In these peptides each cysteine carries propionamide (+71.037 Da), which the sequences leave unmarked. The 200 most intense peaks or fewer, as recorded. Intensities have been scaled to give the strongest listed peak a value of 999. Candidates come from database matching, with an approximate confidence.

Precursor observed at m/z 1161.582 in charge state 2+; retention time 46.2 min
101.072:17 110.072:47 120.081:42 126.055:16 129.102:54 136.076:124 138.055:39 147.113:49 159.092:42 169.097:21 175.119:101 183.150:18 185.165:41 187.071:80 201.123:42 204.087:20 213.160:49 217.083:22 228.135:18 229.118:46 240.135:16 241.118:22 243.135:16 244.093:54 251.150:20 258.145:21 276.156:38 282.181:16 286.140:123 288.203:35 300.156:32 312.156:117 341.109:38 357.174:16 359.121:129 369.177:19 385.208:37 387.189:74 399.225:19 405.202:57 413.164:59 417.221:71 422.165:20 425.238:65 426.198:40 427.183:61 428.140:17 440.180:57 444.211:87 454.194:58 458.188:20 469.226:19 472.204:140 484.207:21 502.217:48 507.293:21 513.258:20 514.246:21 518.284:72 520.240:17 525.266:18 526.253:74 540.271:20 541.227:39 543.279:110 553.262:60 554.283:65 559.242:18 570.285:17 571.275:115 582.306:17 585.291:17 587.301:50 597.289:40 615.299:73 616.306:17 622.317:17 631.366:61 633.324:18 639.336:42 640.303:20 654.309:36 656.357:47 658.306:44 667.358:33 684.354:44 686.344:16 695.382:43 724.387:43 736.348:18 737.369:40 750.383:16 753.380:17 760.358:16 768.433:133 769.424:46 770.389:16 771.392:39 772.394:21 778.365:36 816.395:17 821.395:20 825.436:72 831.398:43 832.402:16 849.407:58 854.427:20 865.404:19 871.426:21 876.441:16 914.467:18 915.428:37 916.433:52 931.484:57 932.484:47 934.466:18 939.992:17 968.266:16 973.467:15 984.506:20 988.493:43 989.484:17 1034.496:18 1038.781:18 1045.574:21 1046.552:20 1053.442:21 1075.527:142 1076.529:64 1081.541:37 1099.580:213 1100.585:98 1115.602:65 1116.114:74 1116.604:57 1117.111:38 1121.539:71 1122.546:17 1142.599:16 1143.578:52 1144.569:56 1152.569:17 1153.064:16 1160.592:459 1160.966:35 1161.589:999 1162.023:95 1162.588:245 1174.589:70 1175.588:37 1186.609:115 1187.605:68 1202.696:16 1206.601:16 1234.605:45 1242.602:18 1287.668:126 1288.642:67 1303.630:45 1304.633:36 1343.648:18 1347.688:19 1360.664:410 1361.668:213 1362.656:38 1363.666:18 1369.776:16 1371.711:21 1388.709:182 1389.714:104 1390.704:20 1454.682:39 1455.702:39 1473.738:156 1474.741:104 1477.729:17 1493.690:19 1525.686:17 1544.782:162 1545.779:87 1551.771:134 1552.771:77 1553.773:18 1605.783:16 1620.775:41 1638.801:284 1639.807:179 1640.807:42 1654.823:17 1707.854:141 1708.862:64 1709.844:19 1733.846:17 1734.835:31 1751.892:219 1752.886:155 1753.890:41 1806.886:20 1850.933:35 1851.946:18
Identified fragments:
| m/z | ion |
|---|---|
| 147.113 | y1 +K |
| 276.156 | y2 +E |
| 405.202 | y3 +E |
| 518.284 | y4 +I |
| 631.366 | y5 +L |
| 768.433 | y6 +H |
| 931.484 | y7 +Y |
| 1099.580 | y9 +PA |
| 1186.609 | y10 +S |
| 1287.668 | y11 +T |
| 1388.709 | y12 +T |
| 1551.771 | y13 +Y |
| 1638.801 | y14 +S |
| 1751.892 | y15 +L |
| 876.441 | y15^2 |
| 1850.933 | y16 +V |
| 187.071 | b2 +GE |
| 244.093 | b3 +G |
| 359.121 | b4 +D |
| 472.204 | b5 +L |
| 571.275 | b6 +V |
| 684.354 | b7 +L |
| 771.392 | b8 +S |
| 934.466 | b9 +Y |
| 129.102 | y1-H2O |
| 258.145 | y2-H2O |
| 387.189 | y3-H2O |
| 914.467 | y7-NH3 |
| 984.506 | y8-H2O |
| 585.291 | y10-NH3^2 |
| 686.344 | y12-NH3^2 |
| 1620.775 | y14-H2O |
| 341.109 | b4-H2O |
| 454.194 | b5-H2O |
| 553.262 | b6-H2O |
| 753.380 | b8-H2O |
| 916.433 | b9-H2O |
| 444.211 | a5 |
| 543.279 | a6 |
| 1152.569 | prec-H2O^2 |
| 169.097 | PA internal |
| 185.165 | LV-CO internal |
| 201.123 | LS internal |
| 213.160 | LV internal |
| 229.118 | DL internal |
| 243.135 | IE internal |
| 251.150 | HL internal |
| 286.140 | GDL internal |
| 385.208 | GDLV internal |
| 582.306 | PAYHL internal |
| 110.072 | imm H |
| 136.076 | imm Y |
| 772.394 | b8 13C |
| 932.484 | y7 13C |
| 1100.585 | y9 13C |
| 1153.064 | prec-H2O^2 13C |
| 1187.605 | y10 13C |
| 1389.714 | y12 13C |
| 1552.771 | y13 13C |
| 1553.773 | y13 13C2 |
| 1639.807 | y14 13C |
| 1640.807 | y14 13C2 |
| 1752.886 | y15 13C |
| 1753.890 | y15 13C2 |
| 1851.946 | y16 13C |
Interpretation: GEGDLVLSYTTSPAYHLIEEK
Estimated confidence: secure, 99%
Chemical formula: C104H160N24O36
Theoretical neutral mass: 2321.1427 Da
Matched intensity: 39%
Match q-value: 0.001
Precursor neutral mass: 2321.149 Da
Order not shown by the fragments: G1-E2, P13-A14

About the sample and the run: Protease used: trypsin. Recorded on Q Exactive.